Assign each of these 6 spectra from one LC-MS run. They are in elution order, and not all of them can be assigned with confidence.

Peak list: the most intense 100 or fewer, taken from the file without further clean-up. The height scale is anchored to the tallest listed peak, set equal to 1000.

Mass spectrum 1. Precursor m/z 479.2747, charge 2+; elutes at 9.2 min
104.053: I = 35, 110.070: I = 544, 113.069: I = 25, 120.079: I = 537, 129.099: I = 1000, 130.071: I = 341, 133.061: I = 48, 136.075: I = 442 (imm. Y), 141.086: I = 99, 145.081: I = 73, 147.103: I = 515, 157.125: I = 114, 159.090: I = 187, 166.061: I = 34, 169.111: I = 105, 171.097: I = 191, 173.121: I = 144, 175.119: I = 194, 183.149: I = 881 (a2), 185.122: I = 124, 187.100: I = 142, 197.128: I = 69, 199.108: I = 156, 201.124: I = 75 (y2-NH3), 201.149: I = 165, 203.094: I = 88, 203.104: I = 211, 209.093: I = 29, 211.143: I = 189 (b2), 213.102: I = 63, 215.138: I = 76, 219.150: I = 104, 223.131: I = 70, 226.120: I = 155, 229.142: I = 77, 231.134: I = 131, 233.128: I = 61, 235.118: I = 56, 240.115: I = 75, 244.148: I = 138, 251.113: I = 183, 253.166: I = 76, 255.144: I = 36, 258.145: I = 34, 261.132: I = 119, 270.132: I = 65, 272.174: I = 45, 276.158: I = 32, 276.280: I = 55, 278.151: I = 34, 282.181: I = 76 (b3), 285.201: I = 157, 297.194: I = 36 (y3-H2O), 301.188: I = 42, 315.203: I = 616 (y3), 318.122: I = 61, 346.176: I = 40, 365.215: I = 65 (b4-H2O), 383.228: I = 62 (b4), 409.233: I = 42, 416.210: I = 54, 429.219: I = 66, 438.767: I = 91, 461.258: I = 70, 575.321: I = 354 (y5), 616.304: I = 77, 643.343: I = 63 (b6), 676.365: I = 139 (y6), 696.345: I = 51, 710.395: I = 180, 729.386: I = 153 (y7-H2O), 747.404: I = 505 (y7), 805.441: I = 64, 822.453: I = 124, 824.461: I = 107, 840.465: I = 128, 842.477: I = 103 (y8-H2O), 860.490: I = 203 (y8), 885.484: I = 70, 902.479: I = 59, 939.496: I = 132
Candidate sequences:
  PIATPYPAK, very high

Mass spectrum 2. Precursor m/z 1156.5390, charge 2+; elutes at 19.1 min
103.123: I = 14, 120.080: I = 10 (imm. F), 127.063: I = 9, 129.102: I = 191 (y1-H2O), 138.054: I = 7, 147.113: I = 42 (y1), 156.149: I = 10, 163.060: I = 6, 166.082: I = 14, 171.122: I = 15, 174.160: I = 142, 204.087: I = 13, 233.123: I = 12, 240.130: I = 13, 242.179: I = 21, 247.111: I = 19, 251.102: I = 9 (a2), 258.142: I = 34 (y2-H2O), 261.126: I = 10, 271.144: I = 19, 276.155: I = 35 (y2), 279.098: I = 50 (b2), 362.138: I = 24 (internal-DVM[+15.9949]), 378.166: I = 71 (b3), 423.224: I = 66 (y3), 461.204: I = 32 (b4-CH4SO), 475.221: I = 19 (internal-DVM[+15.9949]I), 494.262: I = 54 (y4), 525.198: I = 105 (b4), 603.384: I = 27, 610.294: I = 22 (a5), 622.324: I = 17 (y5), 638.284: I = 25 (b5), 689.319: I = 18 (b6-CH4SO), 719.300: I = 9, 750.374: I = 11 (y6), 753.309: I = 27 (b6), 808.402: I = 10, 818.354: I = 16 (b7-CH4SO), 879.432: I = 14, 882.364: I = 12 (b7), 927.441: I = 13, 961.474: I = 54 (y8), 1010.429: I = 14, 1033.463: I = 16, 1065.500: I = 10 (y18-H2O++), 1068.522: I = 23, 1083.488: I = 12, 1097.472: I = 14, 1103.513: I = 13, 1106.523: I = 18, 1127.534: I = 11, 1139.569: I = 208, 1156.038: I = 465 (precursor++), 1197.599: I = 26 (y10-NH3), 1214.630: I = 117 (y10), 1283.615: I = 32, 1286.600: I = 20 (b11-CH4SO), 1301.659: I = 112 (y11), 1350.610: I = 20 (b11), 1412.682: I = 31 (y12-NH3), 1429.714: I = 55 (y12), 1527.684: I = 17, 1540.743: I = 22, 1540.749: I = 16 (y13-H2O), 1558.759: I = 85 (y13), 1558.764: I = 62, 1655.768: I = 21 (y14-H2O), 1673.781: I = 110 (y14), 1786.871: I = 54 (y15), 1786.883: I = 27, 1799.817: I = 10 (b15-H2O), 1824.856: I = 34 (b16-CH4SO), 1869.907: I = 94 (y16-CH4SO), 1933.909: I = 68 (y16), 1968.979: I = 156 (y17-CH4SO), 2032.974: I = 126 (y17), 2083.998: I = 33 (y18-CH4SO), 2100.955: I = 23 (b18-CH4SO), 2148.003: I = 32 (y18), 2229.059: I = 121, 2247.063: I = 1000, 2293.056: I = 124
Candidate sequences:
  YDVM[+15.9949]IDEQSPRPNQQAFEK isolated at M+1, very high

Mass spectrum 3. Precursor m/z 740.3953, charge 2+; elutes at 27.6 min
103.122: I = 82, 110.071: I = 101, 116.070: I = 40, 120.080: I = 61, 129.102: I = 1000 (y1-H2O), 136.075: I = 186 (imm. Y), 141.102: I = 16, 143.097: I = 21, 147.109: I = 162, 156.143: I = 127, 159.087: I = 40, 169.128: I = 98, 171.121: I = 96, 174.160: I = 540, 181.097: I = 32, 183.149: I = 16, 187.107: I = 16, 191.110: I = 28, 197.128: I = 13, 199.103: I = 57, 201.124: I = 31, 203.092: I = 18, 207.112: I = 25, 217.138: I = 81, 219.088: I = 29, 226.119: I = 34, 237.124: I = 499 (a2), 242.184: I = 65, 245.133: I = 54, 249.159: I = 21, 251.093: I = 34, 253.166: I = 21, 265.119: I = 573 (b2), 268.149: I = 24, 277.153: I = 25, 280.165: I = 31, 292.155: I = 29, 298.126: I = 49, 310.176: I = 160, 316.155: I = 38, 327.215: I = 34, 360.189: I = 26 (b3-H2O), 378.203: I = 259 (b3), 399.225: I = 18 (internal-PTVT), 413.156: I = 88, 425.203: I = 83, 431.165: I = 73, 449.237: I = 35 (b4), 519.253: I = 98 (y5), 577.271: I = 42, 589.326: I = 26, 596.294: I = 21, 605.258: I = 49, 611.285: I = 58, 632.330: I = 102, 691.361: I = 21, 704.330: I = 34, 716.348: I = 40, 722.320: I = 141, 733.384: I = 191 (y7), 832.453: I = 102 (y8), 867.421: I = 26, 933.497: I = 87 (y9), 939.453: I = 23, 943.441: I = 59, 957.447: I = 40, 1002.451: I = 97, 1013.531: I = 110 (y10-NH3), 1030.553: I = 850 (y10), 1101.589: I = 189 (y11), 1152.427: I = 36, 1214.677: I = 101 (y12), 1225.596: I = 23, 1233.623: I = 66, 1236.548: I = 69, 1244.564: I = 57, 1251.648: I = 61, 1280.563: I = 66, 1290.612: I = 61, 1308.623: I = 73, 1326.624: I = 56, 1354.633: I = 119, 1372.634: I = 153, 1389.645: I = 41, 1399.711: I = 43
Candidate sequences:
  TYLAPTVTLNNGSK isolated at M+1, very high

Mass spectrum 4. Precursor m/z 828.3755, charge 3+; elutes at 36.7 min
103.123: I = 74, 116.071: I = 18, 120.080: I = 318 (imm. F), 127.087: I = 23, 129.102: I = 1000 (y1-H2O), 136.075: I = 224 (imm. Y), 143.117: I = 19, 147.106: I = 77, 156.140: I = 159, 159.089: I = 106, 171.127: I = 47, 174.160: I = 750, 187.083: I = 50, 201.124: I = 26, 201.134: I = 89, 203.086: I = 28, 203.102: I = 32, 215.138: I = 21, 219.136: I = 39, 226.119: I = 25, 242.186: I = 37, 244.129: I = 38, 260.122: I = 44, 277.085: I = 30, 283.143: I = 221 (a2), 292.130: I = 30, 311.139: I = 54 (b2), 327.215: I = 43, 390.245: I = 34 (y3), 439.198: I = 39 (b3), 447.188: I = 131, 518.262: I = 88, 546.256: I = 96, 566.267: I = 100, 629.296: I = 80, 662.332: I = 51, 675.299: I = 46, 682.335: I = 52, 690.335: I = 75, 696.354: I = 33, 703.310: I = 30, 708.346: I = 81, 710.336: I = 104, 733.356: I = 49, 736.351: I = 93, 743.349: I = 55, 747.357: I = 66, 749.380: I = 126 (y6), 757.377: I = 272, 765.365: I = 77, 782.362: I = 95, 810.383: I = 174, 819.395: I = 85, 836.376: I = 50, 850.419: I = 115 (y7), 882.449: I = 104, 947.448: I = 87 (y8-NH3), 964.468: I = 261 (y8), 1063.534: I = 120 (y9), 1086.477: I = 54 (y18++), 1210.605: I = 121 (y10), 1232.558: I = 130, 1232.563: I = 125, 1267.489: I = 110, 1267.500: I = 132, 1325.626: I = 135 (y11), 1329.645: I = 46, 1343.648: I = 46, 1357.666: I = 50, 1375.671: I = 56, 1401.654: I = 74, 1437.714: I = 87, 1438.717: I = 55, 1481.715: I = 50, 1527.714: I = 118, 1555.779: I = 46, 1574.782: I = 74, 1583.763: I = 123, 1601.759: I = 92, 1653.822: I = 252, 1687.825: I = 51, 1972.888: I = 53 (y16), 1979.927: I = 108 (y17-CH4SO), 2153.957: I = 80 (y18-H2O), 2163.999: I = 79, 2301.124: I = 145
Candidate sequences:
  FYQAEM[+15.9949]EELDFVNTTEESRK isolated at M+1, very high

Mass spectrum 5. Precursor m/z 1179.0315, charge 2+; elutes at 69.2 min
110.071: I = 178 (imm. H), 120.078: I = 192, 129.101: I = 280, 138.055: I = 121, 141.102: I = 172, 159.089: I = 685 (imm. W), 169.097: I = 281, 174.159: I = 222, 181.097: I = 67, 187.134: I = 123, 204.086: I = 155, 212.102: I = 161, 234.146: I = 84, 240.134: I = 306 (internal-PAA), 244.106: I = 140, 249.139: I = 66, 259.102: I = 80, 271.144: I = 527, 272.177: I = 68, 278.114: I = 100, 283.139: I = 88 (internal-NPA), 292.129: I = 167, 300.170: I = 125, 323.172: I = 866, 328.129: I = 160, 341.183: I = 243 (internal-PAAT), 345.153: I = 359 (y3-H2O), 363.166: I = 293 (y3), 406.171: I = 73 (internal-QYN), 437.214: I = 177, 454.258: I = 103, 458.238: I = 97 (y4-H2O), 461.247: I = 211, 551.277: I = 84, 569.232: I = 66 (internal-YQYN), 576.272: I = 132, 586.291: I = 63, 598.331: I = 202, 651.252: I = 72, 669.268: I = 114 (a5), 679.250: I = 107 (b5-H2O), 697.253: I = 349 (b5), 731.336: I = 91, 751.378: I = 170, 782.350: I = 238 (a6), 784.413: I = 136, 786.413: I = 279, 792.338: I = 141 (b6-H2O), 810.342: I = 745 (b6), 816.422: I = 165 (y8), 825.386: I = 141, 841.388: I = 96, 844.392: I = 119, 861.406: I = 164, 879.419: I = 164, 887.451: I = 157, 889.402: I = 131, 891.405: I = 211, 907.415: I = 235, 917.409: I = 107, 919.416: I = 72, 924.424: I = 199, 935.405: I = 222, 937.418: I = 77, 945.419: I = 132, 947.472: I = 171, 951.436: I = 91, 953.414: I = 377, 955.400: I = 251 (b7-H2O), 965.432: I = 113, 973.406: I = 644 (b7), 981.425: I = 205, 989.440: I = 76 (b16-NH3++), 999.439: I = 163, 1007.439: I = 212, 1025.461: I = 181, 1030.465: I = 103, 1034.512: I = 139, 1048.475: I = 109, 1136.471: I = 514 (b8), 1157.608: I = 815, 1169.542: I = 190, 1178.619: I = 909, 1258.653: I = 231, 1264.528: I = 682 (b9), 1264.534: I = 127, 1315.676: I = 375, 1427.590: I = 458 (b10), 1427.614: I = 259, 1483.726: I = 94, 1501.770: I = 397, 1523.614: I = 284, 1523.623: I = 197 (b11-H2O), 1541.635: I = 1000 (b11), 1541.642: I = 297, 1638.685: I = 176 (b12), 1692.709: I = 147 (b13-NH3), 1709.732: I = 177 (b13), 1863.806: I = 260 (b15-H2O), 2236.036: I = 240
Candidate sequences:
  EEDWHLYYQYNPAATIWGT, very high

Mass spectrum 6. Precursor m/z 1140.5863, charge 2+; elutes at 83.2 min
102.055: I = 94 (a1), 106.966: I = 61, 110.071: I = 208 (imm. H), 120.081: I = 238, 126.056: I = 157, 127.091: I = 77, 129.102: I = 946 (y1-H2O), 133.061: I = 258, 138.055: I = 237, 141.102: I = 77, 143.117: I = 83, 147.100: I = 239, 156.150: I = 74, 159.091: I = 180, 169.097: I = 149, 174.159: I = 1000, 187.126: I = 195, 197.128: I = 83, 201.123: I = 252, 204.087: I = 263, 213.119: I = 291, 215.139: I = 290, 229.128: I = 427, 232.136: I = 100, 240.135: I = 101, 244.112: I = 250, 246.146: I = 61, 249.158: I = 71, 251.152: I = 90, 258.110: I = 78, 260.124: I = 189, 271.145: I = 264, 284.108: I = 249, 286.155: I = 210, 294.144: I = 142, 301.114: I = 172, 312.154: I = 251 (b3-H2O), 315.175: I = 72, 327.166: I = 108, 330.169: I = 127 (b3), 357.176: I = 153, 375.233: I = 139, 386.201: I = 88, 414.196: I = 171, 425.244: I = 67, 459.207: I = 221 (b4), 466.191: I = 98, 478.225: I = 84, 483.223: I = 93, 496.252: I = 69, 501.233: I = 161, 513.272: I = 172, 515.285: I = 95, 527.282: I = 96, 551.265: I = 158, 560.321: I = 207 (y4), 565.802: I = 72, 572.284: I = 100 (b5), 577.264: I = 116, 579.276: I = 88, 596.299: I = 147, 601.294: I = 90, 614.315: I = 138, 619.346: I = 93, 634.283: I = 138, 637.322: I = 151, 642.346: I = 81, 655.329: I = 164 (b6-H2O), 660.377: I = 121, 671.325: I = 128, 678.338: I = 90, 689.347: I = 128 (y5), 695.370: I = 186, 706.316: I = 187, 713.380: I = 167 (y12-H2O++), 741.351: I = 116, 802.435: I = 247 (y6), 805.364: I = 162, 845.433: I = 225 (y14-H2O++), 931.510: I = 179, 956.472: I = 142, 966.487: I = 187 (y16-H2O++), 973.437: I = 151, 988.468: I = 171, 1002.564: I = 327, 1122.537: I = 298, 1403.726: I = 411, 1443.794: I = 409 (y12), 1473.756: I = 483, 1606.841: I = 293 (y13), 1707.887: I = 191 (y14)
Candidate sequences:
  ETVELTYTNIEAILEHIYK isolated at M+1, moderate

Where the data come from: Digested with trypsin.